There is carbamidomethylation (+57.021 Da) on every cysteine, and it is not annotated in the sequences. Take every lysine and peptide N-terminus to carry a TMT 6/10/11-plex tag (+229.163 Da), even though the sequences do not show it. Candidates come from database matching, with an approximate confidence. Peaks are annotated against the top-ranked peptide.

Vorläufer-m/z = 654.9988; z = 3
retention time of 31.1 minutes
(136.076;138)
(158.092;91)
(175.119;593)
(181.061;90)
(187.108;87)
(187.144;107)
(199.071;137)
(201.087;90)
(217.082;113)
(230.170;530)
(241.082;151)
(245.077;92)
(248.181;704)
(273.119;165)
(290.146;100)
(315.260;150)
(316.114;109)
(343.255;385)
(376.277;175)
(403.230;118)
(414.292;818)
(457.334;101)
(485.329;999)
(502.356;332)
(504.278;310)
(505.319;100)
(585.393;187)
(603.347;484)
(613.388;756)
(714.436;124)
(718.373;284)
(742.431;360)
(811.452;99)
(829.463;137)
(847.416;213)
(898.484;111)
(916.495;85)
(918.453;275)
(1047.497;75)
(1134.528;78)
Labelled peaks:
175.119  y1 +R
290.146  y2 +D
403.230  y3 +I
504.278  y4 +T
603.347  y5 +V
718.373  y6 +D
847.416  y7 +E
918.453  y8 +A
1047.497  y9 +E
1134.528  y10 +S
343.255  b1 +L
414.292  b2 +A
485.329  b3 +A
613.388  b4 +Q
742.431  b5 +E
829.463  b6 +S
916.495  b7 +S
158.092  y1-NH3
273.119  y2-NH3
811.452  b6-H2O
898.484  b7-H2O
315.260  a1
457.334  a3
585.393  a4
714.436  a5
199.071  internal ES-H2O
201.087  internal EA
217.082  internal ES
245.077  internal ED
316.114  internal AED
230.170  whole tag
Match: LAAQESSEAEDVTIDR
Confidence in the match: high, 99%
Mods: only the fixed ones | Molecular formula: C78[13C]4H136N21[15N]O33 | Mass error: +0.1 ppm | Bonds covered: 15 of 15 | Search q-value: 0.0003

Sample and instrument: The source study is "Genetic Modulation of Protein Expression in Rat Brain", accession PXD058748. Sample from Rattus norvegicus. Recorded for this sample: material: whole brain. Digest: trypsin. MS2 spectra: HCD, acquired on Orbitrap Fusion.